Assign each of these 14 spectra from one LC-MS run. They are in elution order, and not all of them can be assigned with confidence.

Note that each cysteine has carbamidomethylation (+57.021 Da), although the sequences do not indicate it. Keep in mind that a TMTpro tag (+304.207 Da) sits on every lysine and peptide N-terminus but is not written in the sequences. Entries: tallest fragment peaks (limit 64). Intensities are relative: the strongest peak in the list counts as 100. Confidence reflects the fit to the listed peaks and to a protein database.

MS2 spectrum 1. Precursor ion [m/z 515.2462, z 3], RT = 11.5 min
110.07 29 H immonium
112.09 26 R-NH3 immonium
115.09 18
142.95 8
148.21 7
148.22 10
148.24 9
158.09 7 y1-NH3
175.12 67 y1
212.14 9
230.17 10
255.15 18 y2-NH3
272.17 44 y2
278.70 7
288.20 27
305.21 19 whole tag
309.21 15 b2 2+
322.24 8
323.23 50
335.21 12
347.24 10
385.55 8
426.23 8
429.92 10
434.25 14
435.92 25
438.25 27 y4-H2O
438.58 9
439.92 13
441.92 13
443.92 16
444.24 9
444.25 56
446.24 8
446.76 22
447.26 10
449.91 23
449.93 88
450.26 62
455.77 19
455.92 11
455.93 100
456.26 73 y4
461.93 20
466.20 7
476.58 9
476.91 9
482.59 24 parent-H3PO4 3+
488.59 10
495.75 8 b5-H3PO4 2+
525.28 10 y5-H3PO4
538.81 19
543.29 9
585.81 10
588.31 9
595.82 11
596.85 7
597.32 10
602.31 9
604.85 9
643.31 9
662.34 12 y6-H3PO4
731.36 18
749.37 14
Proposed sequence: RRS[Phospho]HS[Phospho]PSPR (likely); or RRS[Phospho]HSPS[Phospho]PR (long shot)
Positional isomers that this scan does not fully resolve.
Source protein: Zinc finger protein 638 (ZNF638, Q14966); Observed mass: 1542.717 Da

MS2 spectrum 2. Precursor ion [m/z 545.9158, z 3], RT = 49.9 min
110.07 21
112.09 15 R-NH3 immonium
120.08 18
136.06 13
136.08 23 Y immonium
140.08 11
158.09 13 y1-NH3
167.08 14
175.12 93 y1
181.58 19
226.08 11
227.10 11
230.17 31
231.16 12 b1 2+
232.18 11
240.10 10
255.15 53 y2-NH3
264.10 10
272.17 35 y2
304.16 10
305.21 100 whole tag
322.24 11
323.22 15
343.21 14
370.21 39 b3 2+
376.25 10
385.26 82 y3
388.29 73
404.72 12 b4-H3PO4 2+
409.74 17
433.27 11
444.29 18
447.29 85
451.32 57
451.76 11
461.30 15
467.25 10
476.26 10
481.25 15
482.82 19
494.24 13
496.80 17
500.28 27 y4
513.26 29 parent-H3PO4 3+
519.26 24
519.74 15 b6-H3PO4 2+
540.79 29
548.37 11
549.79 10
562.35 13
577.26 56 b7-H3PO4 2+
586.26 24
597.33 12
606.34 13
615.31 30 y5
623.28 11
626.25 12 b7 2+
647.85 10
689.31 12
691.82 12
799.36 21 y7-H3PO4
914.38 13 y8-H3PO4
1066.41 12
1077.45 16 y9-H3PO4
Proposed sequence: RYDS[Phospho]DDDLPR (near certain)
Modifications: phosphorylation on S4; Formula: C59[13C]7H104N17[15N]2O27P; Matched intensity: 46%; Source protein: Integral membrane protein GPR137C (GPR137C, Q8N3F9); Observed mass: 1634.726 Da; Residues the ladder does not order: Y2-D3, S4-D5

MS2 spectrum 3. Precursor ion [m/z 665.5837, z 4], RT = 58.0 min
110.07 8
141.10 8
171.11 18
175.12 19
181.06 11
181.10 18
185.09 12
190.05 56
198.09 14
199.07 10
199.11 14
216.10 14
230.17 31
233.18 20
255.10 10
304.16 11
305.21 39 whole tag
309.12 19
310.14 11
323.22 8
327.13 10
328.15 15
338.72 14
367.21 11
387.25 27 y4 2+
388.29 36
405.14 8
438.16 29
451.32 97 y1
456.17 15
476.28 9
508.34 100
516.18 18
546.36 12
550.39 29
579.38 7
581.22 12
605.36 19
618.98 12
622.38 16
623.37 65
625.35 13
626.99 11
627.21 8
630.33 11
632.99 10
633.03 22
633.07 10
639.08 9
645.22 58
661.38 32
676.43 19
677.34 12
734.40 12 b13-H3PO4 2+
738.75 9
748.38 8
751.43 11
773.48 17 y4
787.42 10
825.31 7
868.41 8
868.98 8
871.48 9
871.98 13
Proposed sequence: ARDPPATAAAATS[Phospho]PGS[Phospho]QPPK (long shot); or TSPAVDLEEEEEESSVDGK picked at isotope +1 (long shot); or ARDPPATAAAAT[Phospho]SPGS[Phospho]QPPK (long shot)
Observed mass: 2658.306 Da

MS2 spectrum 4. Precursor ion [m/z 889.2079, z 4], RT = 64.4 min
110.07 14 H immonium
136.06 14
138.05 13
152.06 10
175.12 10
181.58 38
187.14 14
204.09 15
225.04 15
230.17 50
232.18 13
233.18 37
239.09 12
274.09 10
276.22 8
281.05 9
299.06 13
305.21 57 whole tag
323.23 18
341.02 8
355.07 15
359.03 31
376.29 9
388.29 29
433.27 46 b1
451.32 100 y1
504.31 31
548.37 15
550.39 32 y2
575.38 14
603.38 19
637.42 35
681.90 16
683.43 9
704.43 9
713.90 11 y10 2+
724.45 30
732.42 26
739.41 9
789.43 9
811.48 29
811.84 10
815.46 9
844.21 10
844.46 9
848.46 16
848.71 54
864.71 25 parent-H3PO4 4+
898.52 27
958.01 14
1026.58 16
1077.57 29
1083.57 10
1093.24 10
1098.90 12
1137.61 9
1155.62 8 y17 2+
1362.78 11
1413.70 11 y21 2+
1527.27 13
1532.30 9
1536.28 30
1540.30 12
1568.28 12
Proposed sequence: QGHTLCSRY[Phospho]LVVVETCMSLASQVVK (toss-up); or QGHT[Phospho]LCSRYLVVVETCMSLASQVVK (long shot)
Positional isomers that this scan does not fully resolve.
Observed mass: 3552.802 Da

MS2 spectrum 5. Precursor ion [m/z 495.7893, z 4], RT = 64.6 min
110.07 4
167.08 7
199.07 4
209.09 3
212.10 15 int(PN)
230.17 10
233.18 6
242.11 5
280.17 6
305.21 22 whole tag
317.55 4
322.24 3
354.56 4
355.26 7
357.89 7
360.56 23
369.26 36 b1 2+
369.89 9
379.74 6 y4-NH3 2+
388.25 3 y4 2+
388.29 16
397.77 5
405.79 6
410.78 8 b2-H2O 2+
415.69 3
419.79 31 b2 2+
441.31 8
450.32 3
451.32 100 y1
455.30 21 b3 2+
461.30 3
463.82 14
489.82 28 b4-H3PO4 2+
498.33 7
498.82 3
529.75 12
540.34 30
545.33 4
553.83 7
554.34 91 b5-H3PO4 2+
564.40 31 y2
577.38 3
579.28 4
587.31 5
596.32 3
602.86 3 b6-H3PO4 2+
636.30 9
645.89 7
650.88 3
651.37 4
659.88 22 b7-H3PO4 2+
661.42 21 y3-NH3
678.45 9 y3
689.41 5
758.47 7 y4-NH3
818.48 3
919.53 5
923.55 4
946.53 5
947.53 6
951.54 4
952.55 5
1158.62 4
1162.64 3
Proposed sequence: KTAS[Phospho]EPNLK (very likely)
Modifications: phosphorylation on S4; Formula: C66[13C]21H150N15[15N]6O27P; Matched intensity: 60%; Observed mass: 1979.128 Da; Residues the ladder does not order: S4-E5

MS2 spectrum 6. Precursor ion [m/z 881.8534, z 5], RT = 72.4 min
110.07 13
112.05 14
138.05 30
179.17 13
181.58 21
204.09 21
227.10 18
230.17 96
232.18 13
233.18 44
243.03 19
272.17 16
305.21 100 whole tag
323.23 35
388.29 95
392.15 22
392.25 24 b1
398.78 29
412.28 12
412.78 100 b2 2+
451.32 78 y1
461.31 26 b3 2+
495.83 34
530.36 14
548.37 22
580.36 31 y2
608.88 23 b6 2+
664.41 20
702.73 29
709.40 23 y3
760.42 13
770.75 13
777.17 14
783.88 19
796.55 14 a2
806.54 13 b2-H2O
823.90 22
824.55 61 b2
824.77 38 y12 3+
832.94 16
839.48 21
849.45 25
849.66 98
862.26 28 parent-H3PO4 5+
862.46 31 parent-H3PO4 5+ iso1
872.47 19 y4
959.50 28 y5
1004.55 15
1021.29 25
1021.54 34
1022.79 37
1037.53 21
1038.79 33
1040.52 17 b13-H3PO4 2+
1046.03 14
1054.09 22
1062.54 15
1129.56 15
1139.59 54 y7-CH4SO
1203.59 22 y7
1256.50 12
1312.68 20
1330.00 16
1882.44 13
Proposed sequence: SKPPPTYES[Phospho]EEEDKCKPM[Oxidation]SYEEK (likely); or SKPPPTY[Phospho]ESEEEDKCKPM[Oxidation]SYEEK (long shot); or SKPPPT[Phospho]YESEEEDKCKPM[Oxidation]SYEEK (long shot)
Positional isomers that this scan does not fully resolve.
Source protein: Bromodomain-containing protein 4 (BRD4, O60885); Observed mass: 4404.231 Da

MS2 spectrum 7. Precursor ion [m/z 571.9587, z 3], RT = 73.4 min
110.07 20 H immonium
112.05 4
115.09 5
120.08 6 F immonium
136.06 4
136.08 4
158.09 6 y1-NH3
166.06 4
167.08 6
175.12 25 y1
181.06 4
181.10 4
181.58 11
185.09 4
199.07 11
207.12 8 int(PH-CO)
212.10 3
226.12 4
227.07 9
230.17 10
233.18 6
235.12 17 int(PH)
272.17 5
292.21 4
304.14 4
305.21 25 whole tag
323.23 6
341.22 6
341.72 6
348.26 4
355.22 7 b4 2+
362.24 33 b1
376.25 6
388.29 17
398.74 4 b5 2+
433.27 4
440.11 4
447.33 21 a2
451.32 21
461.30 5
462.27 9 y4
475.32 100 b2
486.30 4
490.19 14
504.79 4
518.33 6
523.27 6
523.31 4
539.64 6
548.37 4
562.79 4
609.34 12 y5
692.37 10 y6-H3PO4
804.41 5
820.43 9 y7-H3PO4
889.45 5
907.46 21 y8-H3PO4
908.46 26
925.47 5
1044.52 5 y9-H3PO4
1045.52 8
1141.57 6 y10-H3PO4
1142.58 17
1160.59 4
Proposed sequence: GIPHSQT[Phospho]FSSIR (near certain)
Modifications: phosphorylation on T7; Formula: C66[13C]7H118N19[15N]2O24P; Matched intensity: 53%; Source protein: SLAIN motif-containing protein 1 (SLAIN1, Q8ND83); Observed mass: 1712.854 Da; Residues the ladder does not order: P3-H4, Q6-T7, S9-I11

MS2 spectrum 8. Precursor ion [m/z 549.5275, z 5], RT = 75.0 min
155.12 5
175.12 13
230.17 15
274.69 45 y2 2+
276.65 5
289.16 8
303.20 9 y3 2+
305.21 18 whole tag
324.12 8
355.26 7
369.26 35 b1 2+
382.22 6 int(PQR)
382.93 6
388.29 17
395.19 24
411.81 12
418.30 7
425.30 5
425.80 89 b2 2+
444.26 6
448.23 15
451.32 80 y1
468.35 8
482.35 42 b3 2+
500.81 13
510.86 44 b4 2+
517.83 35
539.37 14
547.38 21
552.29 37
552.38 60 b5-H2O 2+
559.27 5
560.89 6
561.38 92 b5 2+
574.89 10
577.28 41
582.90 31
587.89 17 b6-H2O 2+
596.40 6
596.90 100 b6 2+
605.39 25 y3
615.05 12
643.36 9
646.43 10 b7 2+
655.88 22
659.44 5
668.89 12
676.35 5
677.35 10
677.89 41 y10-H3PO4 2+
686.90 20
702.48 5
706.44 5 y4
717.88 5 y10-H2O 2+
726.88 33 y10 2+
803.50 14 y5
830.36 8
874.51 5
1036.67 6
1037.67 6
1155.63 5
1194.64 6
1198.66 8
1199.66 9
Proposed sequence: KLIGTAVPQRTS[Phospho]PTGPK (likely); or KLIGTAVPQRT[Phospho]SPTGPK (long shot)
Positional isomers that this scan does not fully resolve.
Source protein: Microtubule-associated protein RP/EB family member 3 (MAPRE3, Q9UPY8); Observed mass: 2742.601 Da

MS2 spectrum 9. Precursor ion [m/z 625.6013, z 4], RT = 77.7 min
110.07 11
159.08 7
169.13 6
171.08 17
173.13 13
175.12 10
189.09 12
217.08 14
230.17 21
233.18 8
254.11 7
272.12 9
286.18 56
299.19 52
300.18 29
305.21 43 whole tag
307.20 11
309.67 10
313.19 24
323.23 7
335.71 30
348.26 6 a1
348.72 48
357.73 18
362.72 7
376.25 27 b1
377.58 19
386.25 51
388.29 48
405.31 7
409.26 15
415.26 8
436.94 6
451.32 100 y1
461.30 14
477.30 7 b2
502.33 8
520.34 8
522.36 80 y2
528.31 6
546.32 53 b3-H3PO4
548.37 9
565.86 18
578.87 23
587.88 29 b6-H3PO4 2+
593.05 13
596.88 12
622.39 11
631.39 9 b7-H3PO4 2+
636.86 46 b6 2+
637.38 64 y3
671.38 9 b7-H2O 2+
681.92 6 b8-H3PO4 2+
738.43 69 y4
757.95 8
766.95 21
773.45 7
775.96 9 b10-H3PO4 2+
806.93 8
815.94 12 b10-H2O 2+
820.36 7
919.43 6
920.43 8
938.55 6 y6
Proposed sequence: ATS[Phospho]PVKSTTSITDAK (near certain)
Modifications: phosphorylation on S3; Formula: C87[13C]21H187N20[15N]6O37P; Matched intensity: 43%; Source protein: Anillin (ANLN, Q9NQW6); Observed mass: 2498.376 Da; Residues the ladder does not order: S3-K6, S7-T9, S10-I11

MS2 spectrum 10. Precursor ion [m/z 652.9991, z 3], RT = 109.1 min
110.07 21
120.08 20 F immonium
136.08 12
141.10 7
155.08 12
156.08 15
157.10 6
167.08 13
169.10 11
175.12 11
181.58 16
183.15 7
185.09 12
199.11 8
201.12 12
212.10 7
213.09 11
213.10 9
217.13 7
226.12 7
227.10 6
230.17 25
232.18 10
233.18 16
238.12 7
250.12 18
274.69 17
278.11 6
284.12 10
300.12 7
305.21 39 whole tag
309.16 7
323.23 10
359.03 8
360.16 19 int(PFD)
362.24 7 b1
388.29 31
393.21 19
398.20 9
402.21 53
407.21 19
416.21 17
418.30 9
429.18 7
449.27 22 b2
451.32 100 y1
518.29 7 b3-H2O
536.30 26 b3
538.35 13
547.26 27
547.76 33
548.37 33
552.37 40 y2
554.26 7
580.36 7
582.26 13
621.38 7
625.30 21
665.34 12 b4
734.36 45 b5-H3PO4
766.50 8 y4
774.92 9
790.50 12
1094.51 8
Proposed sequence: GSSES[Phospho]PFDLTTK (near certain)
Modifications: phosphorylation on S5; Formula: C70[13C]14H136N15[15N]4O31P; Matched intensity: 33%; Source protein: Histone-lysine N-methyltransferase MECOM (MECOM, Q03112); Observed mass: 1955.975 Da; Residues the ladder does not order: S5-D8, L9-T10

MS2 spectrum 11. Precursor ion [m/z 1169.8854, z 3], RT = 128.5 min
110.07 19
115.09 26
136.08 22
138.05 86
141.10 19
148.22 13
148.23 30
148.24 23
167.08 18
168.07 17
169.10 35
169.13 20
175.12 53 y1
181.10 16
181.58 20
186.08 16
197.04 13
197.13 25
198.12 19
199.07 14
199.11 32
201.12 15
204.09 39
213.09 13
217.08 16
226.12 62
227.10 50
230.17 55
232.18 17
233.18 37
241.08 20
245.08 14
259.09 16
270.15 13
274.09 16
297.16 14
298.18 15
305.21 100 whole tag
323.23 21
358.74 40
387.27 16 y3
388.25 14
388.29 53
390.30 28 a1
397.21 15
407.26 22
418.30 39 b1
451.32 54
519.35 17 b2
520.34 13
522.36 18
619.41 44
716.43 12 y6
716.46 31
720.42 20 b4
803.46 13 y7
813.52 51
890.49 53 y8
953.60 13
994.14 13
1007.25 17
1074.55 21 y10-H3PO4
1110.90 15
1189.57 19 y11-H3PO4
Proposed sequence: LTSNQS[Phospho]QGSALDKSDDS[Phospho]DSSLSEVLR (likely); or LTSNQSQGS[Phospho]ALDKSDDS[Phospho]DSSLSEVLR (long shot)
Positional isomers that this scan does not fully resolve.
Observed mass: 3506.634 Da

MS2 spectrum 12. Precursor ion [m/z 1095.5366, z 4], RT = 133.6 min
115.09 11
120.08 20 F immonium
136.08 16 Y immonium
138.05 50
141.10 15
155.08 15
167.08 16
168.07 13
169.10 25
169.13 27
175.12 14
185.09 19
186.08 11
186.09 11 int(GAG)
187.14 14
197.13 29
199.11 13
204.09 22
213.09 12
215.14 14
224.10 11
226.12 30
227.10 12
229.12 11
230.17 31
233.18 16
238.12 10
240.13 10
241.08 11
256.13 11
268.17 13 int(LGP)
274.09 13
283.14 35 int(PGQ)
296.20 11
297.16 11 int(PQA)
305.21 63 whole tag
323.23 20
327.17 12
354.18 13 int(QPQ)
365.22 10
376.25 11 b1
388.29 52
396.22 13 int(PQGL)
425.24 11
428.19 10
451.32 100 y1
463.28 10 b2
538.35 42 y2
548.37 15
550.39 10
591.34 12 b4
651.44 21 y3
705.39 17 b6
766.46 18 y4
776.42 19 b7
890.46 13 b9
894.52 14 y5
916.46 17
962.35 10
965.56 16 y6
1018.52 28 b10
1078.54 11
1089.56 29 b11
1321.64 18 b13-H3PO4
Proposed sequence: ASGAGGAGGQAYS[Phospho]PGQPQGLLGPQAYGQGFGGGQAQDLSK (very likely)
Modifications: phosphorylation on S13; Formula: C174[13C]14H291N50[15N]4O64P; Matched intensity: 45%; Source protein: Proline-rich protein 12 (PRR12, Q9ULL5); Observed mass: 4378.117 Da; Residues the ladder does not order: G3-A4, Y12-Q34

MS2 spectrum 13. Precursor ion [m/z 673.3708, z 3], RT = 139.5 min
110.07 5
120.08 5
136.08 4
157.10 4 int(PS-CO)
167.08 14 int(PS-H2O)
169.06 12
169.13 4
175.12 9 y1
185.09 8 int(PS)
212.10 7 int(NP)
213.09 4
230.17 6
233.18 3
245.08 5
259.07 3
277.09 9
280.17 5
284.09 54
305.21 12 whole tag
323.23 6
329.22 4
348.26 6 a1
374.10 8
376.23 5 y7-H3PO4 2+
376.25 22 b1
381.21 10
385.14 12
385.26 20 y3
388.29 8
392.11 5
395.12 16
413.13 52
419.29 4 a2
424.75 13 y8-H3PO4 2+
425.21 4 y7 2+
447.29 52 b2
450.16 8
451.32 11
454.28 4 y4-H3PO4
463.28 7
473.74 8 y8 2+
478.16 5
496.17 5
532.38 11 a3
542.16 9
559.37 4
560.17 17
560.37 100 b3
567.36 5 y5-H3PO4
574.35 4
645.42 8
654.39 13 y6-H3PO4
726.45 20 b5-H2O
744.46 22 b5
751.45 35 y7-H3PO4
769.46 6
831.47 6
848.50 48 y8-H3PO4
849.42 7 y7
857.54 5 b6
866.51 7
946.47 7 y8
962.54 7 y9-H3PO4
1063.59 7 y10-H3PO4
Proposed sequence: AALPSLTNPPSLS[Phospho]PIR (near certain)
Modifications: phosphorylation on S13; Formula: C81[13C]7H150N21[15N]2O28P; Matched intensity: 58%; Source protein: Huntingtin (HTT, P42858); Observed mass: 2017.091 Da; Residues the ladder does not order: P4-S5, T7-N8, P10-S13, P14-I15

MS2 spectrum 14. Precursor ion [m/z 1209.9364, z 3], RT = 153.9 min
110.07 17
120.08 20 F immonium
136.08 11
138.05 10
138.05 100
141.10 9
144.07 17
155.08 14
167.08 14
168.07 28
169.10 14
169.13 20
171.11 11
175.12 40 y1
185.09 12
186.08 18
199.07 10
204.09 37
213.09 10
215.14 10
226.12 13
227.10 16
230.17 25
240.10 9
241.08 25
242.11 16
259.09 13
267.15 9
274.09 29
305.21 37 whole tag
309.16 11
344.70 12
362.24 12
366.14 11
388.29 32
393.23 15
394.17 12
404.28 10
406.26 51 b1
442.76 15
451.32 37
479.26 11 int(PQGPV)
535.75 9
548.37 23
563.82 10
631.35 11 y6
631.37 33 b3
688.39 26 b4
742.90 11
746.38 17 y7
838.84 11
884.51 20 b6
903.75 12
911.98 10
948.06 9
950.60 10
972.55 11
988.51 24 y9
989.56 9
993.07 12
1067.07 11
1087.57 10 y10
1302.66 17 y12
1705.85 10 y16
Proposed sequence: TPQGPVS[Phospho]ATVEVSSPTGFAQSQVLEDVSQAAR (toss-up); or TPQGPVSAT[Phospho]VEVSSPTGFAQSQVLEDVSQAAR (long shot); or TPQGPVSATVEVSS[Phospho]PTGFAQSQVLEDVSQAAR (long shot)
Positional isomers that this scan does not fully resolve.
Source protein: Synemin (SYNM, O15061); Observed mass: 3626.787 Da

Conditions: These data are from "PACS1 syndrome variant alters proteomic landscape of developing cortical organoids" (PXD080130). The sample material stems from Homo sapiens. Experimental condition: material: cortical organoids. The sample was digested using trypsin. The peptide ions were fragmented by HCD; the mass spectrometer was Orbitrap Fusion Lumos.